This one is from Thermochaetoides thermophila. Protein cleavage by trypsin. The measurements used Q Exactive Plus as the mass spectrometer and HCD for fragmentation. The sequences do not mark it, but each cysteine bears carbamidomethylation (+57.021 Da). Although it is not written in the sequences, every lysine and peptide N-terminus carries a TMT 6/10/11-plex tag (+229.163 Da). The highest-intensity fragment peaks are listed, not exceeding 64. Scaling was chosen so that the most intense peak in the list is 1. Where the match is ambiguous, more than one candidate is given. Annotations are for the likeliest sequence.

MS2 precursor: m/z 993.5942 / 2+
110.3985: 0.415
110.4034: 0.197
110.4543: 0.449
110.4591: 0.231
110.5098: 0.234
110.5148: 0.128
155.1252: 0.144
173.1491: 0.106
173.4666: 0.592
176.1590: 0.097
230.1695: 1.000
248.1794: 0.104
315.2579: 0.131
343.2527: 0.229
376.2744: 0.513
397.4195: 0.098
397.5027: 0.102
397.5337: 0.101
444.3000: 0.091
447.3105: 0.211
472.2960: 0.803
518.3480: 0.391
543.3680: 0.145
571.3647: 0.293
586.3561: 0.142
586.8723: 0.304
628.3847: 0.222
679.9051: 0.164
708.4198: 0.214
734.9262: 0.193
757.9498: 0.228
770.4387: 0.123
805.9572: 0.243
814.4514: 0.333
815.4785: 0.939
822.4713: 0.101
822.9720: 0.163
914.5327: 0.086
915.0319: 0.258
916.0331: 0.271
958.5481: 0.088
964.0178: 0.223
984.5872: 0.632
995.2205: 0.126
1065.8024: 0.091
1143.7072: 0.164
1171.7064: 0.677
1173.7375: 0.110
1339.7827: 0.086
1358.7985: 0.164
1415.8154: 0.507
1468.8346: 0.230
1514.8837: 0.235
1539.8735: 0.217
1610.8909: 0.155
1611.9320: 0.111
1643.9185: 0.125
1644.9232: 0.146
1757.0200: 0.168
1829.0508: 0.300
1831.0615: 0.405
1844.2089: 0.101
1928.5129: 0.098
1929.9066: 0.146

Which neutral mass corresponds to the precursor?
Using (m/z − 1.00728) × 2, the mass is 1985.174 Da.

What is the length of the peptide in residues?
Length: 13 residues.

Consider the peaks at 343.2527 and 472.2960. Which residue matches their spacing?
It works out to 129.0433, which fits glutamate (E) (residue mass 129.0426).

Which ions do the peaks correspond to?
y1 376.2744
y2 447.3105
y3 518.3480
y6 815.4785
y7²⁺ 586.8723
y9 1358.7985
y9²⁺ 679.9051
y10 1415.8154
y10²⁺ 708.4198
y11 1514.8837
y11²⁺ 757.9498
y12 1643.9185
y12²⁺ 822.4713
b1 343.2527
b2 472.2960
b3 571.3647
b4 628.3847
b6 814.4514
b7 1171.7064
b7²⁺ 586.3561
b9 1339.7827
b10 1468.8346
b10²⁺ 734.9262
b11 1539.8735
b11²⁺ 770.4387
b12²⁺ 805.9572
a1 315.2579
a2 444.3000
a3 543.3680
a7 1143.7072
prec-H2O²⁺ 984.5872
intact tag 230.1695
y12²⁺ 13C 822.9720
y12 13C 1644.9232

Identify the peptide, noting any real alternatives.
* LEVGGEKPAEAAK: 0.99

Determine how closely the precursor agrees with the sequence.
The theoretical m/z is 993.5956, which gives an error of -1.4 ppm.

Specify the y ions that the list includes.
y1, y2, y3, y6, y7, y9, y10, y11 and y12.